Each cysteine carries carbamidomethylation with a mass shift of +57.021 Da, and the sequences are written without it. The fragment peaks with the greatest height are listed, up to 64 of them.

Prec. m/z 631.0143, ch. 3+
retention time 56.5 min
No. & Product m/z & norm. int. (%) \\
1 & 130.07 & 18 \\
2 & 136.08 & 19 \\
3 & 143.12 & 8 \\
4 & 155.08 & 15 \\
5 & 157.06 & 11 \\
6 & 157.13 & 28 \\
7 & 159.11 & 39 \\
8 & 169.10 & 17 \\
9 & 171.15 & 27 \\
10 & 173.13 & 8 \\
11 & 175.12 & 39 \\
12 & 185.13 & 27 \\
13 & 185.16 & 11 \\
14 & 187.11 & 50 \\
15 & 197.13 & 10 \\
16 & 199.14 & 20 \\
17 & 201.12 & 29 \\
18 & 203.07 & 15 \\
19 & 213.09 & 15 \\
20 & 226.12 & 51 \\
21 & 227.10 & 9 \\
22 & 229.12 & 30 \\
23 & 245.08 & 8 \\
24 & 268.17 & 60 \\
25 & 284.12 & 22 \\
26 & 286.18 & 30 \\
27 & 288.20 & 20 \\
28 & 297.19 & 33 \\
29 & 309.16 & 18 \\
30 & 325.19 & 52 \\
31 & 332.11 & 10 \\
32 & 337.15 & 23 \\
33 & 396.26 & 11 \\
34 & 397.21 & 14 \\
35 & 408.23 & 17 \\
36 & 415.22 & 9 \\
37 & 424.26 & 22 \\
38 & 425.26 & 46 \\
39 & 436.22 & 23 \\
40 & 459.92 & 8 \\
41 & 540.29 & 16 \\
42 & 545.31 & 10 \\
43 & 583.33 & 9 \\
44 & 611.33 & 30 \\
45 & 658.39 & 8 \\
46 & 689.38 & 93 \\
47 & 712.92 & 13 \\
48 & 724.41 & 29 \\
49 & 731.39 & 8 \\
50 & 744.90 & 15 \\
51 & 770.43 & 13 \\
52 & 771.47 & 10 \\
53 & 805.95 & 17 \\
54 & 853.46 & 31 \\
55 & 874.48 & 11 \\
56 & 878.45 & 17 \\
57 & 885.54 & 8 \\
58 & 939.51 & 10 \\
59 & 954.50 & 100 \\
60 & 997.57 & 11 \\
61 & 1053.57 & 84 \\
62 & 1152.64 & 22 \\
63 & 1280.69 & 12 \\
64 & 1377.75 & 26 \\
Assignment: VSVVEPGAVVTELADHLR (prob. 0.99)
Elemental formula: C83H139N23O27
Matched intensity: 69%
Protein match: Clavaldehyde dehydrogenase (cad, Q0RGK7)
Location: 183-200
Explained peaks: 954.50 = y8, 689.38 = y13^2, 1053.57 = y9, 268.17 = b3-H2O, 325.19 = int(PGAV), 226.12 = int(PGA), 187.11 = b2, 425.26 = y3, 159.11 = a2, 175.12 = y1, 853.46 = y7, 286.18 = b3, 229.12 = int(VE), 201.12 = int(VT), 724.41 = y6, 157.13 = int(LA-CO), 171.15 = int(VV-CO), 185.13 = int(LA), 1377.75 = y13, 1152.64 = y10, 424.26 = int(PGAVV), 284.12 = int(EPG), 288.20 = y2, 199.14 = int(VV), 169.10 = b2-H2O, 540.29 = y4, 155.08 = int(PG), 744.90 = y14-H2O^2, 415.22 = int(SVVE), 173.13 = int(VT-CO)

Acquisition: Organism of origin: Frankia alni ACN14a. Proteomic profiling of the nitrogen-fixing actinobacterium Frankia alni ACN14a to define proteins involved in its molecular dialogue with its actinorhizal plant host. Conditions of this sample: strain: ACN14a. Protease for the digest: trypsin. Tandem mass spectra were obtained on Q Exactive.